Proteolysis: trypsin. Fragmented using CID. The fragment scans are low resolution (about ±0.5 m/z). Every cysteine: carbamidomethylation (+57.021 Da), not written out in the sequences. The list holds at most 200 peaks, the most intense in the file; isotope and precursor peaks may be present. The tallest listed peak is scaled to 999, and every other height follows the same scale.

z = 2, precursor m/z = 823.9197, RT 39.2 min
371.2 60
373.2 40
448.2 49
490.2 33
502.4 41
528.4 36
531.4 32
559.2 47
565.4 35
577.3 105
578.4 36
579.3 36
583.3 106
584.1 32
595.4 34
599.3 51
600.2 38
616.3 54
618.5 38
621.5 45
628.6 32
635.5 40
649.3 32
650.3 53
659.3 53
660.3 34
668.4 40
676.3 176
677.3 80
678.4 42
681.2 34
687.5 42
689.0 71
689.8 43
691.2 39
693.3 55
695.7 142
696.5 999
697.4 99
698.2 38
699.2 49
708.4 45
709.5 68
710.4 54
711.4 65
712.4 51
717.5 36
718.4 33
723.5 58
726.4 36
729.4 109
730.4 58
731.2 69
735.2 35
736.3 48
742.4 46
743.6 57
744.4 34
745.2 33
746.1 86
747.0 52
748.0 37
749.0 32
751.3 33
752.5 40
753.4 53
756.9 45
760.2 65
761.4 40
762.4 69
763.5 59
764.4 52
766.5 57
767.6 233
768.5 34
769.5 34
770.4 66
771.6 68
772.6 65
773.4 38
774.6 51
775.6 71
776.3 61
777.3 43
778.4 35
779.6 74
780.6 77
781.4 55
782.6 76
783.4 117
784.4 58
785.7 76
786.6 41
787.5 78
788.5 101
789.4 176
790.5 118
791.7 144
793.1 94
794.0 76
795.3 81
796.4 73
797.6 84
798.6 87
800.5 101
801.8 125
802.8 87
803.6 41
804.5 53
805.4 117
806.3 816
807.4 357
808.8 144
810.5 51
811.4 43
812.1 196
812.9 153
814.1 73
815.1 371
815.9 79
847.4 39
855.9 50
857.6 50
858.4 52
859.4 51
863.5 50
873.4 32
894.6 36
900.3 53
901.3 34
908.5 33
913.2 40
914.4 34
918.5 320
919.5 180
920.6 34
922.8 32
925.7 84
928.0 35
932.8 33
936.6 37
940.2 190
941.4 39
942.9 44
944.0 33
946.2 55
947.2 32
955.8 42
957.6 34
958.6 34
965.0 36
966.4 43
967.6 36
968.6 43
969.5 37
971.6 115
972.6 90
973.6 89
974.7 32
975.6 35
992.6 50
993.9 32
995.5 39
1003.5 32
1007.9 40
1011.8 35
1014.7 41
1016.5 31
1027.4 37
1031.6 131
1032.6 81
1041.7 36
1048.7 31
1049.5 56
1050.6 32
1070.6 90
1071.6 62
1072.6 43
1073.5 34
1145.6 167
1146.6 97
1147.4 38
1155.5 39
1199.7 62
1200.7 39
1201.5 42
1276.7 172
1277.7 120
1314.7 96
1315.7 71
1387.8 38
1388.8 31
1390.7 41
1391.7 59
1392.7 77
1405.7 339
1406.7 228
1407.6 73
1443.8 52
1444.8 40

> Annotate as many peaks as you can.
y4+ = 448.2, y5+ +E = 577.3, y6+ +V = 676.3, y7+ +I = 789.4, y8+ +E = 918.5, y9+ +I = 1031.6, y10+ +N = 1145.6, y11+ +M = 1276.7, y12+ +E = 1405.7, y13++ +K = 767.6, b3+ +LKE = 371.2, b4+ +M = 502.4, b6+ +NI = 729.4, b8+ +EI = 971.6, b9+ +V = 1070.6, b10+ +E = 1199.7, b11+ +D = 1314.7, b12+ +E = 1443.8, b5-NH3+ = 599.3, precursor-H2O++ = 815.1, y5+ isotope = 578.4, y6+ isotope = 677.3, b6+ isotope = 730.4, y8+ isotope = 919.5, b8+ isotope = 972.6, y9+ isotope = 1032.6, b9+ isotope = 1071.6, y10+ isotope = 1146.6, b10+ isotope = 1200.7, y11+ isotope = 1277.7, b11+ isotope = 1315.7, y12+ isotope = 1406.7, b12+ isotope = 1444.8

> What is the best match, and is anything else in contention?
LKEMNIEIVEDEGK
Posterior probability: 99%

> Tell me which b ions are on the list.
b3, b4, b6, b8, b9, b10, b11 and b12.

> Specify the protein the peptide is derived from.
4-hydroxy-3-methylbut-2-enyl diphosphate reductase (CHLRE_08g372950v5, A8JEV9), residues 148 to 161.

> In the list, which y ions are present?
y4, y5, y6, y7, y8, y9, y10, y11, y12 and y13.

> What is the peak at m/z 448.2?
The signal at m/z 448.2 is annotated y4+: the last 4 residues (DEGK), charge 1+.